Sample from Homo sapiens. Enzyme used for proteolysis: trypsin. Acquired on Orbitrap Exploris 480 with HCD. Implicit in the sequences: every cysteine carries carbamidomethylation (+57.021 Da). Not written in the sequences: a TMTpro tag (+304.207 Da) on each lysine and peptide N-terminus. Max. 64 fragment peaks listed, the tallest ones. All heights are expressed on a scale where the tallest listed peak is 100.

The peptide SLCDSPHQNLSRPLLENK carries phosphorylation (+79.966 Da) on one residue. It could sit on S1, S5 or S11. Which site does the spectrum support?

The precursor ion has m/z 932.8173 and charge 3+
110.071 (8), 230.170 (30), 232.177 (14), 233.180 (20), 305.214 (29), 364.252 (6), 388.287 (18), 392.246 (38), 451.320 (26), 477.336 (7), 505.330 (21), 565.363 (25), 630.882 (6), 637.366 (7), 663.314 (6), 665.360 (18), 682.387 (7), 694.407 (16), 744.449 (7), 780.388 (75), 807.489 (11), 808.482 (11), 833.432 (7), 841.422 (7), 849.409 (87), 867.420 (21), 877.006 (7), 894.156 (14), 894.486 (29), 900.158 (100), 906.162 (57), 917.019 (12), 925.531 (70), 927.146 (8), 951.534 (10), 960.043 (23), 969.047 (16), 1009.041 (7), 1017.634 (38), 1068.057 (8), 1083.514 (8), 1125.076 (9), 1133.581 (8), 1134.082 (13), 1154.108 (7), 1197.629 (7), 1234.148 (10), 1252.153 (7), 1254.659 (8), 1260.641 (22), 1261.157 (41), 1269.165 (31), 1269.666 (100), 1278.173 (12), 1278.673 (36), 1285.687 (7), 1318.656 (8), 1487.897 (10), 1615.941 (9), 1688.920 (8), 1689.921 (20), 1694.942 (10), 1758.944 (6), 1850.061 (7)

The modification is assigned to S5: SLCDS[+79.9663]PHQNLSRPLLENK. The fragment evidence, b1+ at 392.246, b2+ at 505.330 and b4+ at 780.388, agrees with S5 but not with S1. The ion evidence from y11++ at 808.482, y13++ at 925.531 and y10+ at 1487.897 matches a modified S5 and not a modification on S11.

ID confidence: 0.99
Peaks accounted for: 451.320 -> y1+ | 565.363 -> y2+ | 694.407 -> y3+ | 807.489 -> y4+ | 1017.634 -> y6+ | 630.882 -> y8++ | 1487.897 -> y10+ | 744.449 -> y10++ | 1615.941 -> y11+ | 808.482 -> y11++ | 877.006 -> y12++ | 1850.061 -> y13+ | 925.531 -> y13++ | 1009.041 -> y14++ | 392.246 -> b1+ | 505.330 -> b2+ | 665.360 -> b3+ | 780.388 -> b4+ | 917.019 -> y13-NH3++ | 960.043 -> y14-H3PO4++ | 1154.108 -> y17-H3PO4++ | 849.409 -> b5-H3PO4+ | 1083.514 -> b7-H3PO4+ | 663.314 -> b9-H3PO4++ | 841.422 -> b12-H3PO4++ | 364.252 -> a1+ | 477.336 -> a2+ | 637.366 -> a3+ | 900.158 -> precursor-H3PO4+++ | 927.146 -> precursor-NH3+++ | 110.071 -> imm. H | 305.214 -> cleaved tag